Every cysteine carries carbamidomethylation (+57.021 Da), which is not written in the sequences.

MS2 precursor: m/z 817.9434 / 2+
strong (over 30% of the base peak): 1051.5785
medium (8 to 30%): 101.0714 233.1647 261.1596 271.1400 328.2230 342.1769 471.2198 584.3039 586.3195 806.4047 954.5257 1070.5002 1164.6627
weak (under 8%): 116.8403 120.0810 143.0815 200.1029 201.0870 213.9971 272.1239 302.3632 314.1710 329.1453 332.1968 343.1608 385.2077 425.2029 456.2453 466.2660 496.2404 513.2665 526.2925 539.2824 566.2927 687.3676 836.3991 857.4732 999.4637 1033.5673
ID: AAQAELPPGITPQDVK (very high, 99%)
Monoisotopic mass: 1633.8675 Da
Error: +2.9 ppm
Observed mass: 1633.872 Da
Stretches of unproven order: G9-I10, P12-K16
Peaks accounted for: [(101.07, "imm. Q"), (143.08, "b2"), (200.10, "int(AQ)"), (201.09, "int(AE)"), (271.14, "b3"), (314.17, "int(AEL)"), (329.15, "int(QAE)"), (342.18, "b4"), (343.16, "int(QDV)"), (466.27, "int(PPGIT)"), (471.22, "b5"), (526.29, "y10++"), (566.29, "b6-H2O"), (584.30, "b6"), (586.32, "y5"), (687.37, "y6"), (857.47, "y8"), (954.53, "y9"), (1033.57, "y10-H2O"), (1051.58, "y10"), (1164.66, "y11")]

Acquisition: Sample from Legionella pneumophila. Proteins were digested with trypsin. The mass spectrometer used was Q Exactive, with HCD as the fragmentation method.